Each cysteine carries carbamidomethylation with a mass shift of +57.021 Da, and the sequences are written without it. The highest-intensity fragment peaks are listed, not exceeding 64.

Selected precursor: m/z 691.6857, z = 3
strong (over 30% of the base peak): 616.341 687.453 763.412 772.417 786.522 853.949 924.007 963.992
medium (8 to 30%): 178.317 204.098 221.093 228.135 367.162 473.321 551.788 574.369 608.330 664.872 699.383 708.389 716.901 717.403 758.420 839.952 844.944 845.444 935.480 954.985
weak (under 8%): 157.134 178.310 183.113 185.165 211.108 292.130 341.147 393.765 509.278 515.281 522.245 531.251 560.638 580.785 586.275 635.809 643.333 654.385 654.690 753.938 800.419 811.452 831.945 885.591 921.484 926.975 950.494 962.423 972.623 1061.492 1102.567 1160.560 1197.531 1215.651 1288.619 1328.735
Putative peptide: TPEPRPSLSHLLSQYYGAG
Probability correct: 0.90
PTMs: none
Error: +1.2 ppm
Intensity explained: 51%
Source protein: N-acetylmuramoyl-L-alanine amidase (PGLYRP2, Q96PD5)
Location: 289-307
Protein's organism: Homo sapiens
Neutral mass: 2072.035 Da
Peptide ends: one end was not made by the enzyme
Residues whose order the peaks leave open: T1-H10, A18-G19
Annotated peaks: 204.098 y3, 221.093 int(YG), 292.130 int(QY), 367.162 y4, 551.788 b10++, 608.330 b11++, 664.872 b12++, 699.383 b13-H2O++, 708.389 b13++, 763.412 b14-H2O++, 772.417 b14++, 844.944 b15-H2O++, 845.444 b15-NH3++, 853.949 b15++, 926.975 b16-NH3++, 935.480 b16++, 954.985 b17-H2O++, 963.992 b17++, 1102.567 b10, 1215.651 b11, 1328.735 b12

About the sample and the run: The sample was obtained from Homo sapiens. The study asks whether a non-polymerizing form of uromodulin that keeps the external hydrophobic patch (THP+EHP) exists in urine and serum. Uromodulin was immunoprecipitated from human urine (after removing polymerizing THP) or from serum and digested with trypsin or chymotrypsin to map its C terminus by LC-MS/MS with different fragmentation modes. Sample details: method: Orbitrap Fusion Lumos, trypsin digest, EThcD. Proteins were digested with trypsin. Tandem mass spectra were obtained by HCD.